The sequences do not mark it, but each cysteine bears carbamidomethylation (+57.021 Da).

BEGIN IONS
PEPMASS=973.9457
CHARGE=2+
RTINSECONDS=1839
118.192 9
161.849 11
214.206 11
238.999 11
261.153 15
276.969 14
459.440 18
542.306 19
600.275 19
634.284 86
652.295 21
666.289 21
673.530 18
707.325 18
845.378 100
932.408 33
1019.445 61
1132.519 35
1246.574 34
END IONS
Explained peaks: 261.15 y2 +NK | 634.28 y5 +PM[Oxidation]E | 845.38 y7 +PN | 932.41 y8 +S | 1019.45 y9 +S | 1132.52 y10 +L | 1246.57 y11 +N
Plausible peptides: {"NGNTNSLNLSSPNPM[Oxidation]ENK": "strong"}
PTMs: oxidation on M15
Molecular formula: C77H127N25O32S
Monoisotopic mass: 1945.8800 Da
Error: -1.6 ppm
Intensity explained: 66%
Species: Homo sapiens
Measured neutral mass: 1945.877 Da
Residues whose order the peaks leave open: N1-L7, P12-N13, P14-E16, N17-K18

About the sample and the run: Sample organism: Homo sapiens. enzyme=trypsin. Fragmentation = HCD.